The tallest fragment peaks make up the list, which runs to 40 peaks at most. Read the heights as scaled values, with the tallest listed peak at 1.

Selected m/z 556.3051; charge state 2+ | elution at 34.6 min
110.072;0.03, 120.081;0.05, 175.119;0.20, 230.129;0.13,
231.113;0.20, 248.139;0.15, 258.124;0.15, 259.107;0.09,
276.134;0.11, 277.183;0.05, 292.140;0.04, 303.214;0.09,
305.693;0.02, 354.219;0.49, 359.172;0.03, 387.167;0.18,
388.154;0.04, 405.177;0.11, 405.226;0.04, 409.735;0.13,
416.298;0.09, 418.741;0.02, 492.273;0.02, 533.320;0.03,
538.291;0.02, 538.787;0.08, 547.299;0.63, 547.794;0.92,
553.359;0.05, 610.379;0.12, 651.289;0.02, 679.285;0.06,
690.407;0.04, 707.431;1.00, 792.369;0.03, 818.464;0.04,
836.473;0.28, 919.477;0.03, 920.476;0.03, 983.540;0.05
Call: QFEPGHIKR
Confidence in the match: almost certain
Monoisotopic mass: 1110.5934 Da; Precursor error: +2.0 ppm; Matched intensity: 92%; Cleavages seen: 8 of 8; Source protein: Platelet-derived growth factor D (PDGFD, Q9GZP0); Protein's organism: Homo sapiens; Measured neutral mass: 1110.596 Da
Ion assignments: 707.43: y6, 547.79: p-NH3²⁺, 547.30: p-H2O²⁺, 354.22: y6²⁺, 836.47: y7, 175.12: y1, 387.17: b3-H2O, 248.14: a2, 258.12: b2-H2O, 409.74: y7-H2O²⁺, 610.38: y5, 405.18: b3, 276.13: b2, 416.30: y3, 259.11: b2-NH3, 303.21: y2, 679.29: b6-NH3, 277.18: y4²⁺, 553.36: y4, 120.08: Imm-F, 983.54: y8, 818.46: y7-H2O, 690.41: y6-NH3, 388.15: b3-NH3, 405.23: int. PGHI, 292.14: int. PGH, 533.32: int. PGHIK, 110.07: Imm-H, 920.48: b8-H2O 13C, 919.48: b8-H2O, 792.37: b7-NH3, 418.74: y7²⁺, 492.27: y8²⁺, 305.69: y5²⁺

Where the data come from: Sample organism: Homo sapiens. Note that fragmentation was by HCD.